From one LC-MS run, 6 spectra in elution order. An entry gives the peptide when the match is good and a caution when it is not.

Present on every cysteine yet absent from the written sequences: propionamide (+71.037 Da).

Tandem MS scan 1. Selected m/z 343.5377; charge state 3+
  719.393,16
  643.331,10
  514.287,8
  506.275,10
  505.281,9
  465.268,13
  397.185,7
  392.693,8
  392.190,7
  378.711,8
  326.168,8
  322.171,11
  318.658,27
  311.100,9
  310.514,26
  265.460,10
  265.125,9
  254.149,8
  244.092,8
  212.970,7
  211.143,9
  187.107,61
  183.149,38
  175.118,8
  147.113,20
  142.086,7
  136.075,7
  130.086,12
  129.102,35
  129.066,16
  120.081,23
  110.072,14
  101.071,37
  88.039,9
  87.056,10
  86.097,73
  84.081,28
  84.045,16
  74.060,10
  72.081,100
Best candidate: VPIDIDKTK
ID confidence: 35%
Interpreted peaks:
72.08,V immonium
86.10,L/I immonium
129.10,y1-H2O
84.08,K-NH3 immonium
310.51,y8+++
147.11,y1
719.39,y6
465.27,y8++
130.09,y1-NH3
74.06,y1++
88.04,D immonium

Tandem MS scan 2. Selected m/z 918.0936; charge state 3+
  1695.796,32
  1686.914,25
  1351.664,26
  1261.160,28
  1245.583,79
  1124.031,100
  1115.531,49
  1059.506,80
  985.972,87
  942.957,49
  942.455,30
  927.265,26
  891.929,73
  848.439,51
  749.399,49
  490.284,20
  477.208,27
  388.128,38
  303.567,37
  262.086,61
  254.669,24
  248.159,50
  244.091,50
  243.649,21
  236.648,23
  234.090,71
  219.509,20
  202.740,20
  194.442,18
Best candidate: SCSGVEFSTSGSSNTDTGKVTGTLETK as its M+1 isotope
ID confidence: 90%
Interpreted peaks:
1124.03,y22++
985.97,y20++
1059.51,y21++
1245.58,y25++
891.93,y18++
234.09,a2
262.09,b2
248.16,y2
749.40,y7
942.96,y19++ M+1
1115.53,y22-NH3++
388.13,b4-H2O
942.46,y19++
490.28,y4

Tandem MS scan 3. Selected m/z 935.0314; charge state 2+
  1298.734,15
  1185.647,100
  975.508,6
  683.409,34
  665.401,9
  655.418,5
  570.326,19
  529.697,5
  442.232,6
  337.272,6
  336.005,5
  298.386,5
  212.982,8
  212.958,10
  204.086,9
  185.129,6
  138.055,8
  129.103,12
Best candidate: IAAGEKIPLSQEEITLR as its M+1 isotope
ID confidence: 90%
Interpreted peaks:
1185.65,y10
683.41,b7
570.33,b6
1298.73,y11
665.40,b7-H2O
975.51,y8
442.23,b5
185.13,b2
655.42,a7

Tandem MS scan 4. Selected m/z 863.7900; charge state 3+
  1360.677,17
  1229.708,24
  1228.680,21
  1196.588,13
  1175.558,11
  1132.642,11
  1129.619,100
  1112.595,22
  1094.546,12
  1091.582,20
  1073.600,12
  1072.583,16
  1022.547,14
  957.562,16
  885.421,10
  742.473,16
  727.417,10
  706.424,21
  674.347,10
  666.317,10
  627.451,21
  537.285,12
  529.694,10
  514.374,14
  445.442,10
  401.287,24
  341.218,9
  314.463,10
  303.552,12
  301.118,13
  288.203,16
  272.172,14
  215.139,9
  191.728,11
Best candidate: AASIIHLGATSCYVGDNTDLIILR as its M+2 isotope
ID confidence: 99%
Interpreted peaks:
1129.62,y10
401.29,y3
1112.60,y10-NH3
627.45,y5
706.42,b7
1228.68,y11
288.20,y2
1072.58,y9
957.56,y8
742.47,y6
514.37,y4
1022.55,b11
1196.59,b12

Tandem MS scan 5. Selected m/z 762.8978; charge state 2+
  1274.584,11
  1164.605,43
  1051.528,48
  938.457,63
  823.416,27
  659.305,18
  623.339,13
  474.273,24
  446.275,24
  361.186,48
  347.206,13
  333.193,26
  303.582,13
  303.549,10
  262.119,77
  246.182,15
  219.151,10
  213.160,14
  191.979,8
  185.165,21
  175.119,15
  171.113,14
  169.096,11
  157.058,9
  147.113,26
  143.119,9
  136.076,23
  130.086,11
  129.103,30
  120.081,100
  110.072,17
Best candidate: GGFVLLDGE[+14.0157]TFEVK
ID confidence: 85%
Interpreted peaks:
120.08,F immonium
262.12,b3
938.46,y8
1051.53,y9
361.19,b4
1164.61,y10
129.10,y1-H2O
823.42,y7
147.11,y1
333.19,a4
474.27,b5
446.28,a5
185.17,VL-CO internal
246.18,y2
213.16,VL internal
623.34,y5
130.09,y1-NH3

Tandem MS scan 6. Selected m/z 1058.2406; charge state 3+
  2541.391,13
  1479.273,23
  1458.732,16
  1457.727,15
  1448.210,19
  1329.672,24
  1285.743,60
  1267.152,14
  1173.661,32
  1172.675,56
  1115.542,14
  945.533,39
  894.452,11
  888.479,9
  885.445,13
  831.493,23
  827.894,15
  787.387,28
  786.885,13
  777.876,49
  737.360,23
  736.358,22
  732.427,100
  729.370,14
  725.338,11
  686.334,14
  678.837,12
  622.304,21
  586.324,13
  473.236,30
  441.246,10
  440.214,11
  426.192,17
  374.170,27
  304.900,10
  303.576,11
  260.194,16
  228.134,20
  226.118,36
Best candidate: TLPQAEALDRAYQIDTVINLNVPFEVIK as its M+2 isotope
ID confidence: 85%
Interpreted peaks:
732.43,y6
1285.74,y11
1172.68,y10
945.53,y8
473.24,VPFE internal
374.17,PFE internal
1329.67,b12
831.49,y7
1458.73,b13 M+1
260.19,y2
1457.73,b13
729.37,b13++
586.32,PFEVI internal
441.25,NLNV internal

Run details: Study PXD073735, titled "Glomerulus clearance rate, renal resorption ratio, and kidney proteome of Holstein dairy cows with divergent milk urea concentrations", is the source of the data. The sample derives from Bos taurus. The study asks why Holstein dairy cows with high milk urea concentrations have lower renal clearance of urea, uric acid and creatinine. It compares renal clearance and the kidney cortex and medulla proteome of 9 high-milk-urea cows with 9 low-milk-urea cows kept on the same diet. Cleavage enzyme: trypsin. The spectra were recorded on Q Exactive HF.